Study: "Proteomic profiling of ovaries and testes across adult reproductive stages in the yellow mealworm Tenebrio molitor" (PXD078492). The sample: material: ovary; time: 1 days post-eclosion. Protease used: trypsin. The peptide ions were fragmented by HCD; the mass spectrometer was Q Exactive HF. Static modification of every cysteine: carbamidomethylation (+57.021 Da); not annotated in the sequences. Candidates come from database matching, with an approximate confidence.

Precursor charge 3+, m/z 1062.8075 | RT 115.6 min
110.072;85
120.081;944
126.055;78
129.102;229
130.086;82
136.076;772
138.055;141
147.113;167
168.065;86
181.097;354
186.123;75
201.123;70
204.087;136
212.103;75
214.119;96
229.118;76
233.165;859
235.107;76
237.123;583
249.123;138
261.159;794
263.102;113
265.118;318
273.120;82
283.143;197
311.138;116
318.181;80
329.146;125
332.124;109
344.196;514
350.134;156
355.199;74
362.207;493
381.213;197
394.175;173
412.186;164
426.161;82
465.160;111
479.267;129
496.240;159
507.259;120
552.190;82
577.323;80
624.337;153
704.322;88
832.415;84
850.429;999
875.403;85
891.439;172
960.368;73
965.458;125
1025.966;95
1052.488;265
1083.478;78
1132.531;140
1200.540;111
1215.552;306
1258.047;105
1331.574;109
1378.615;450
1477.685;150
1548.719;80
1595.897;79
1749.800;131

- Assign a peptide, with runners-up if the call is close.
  {"LFTYFDSFDSDVSNAVYYSDPEKDSFK": 0.99}

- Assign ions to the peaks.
  y1 at 147.11, y3 at 381.21, y4 at 496.24, y5 at 624.34, y7 at 850.43, y8 at 965.46, y9 at 1052.49, y10 at 1215.55, y11 at 1378.62, y12 at 1477.69, y13 at 1548.72, y15 at 1749.80, y15++ at 875.40, y18++ at 1025.97, y19++ at 1083.48, y21++ at 1200.54, y22++ at 1258.05, y23++ at 1331.57, b2 at 261.16, b3 at 362.21, y1-H2O at 129.10, y1-NH3 at 130.09, y7-H2O at 832.42, b3-H2O at 344.20, b4-H2O at 507.26, a2 at 233.17, int. SF at 235.11, int. TY-CO at 237.12, int. FT at 249.12, int. FD at 263.10, int. TY at 265.12, int. SNA at 273.12, int. YF-CO at 283.14, int. YF at 311.14, int. FDS-H2O at 332.12, int. FDS at 350.13, int. PEK at 355.20, int. FTY-H2O at 394.18, int. FTY at 412.19, int. DSFD at 465.16, int. PEKDSF at 704.32, F immonium at 120.08, Y immonium at 136.08

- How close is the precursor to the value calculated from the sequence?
  m/z (calc) = 1062.8083; error = -0.7 ppm.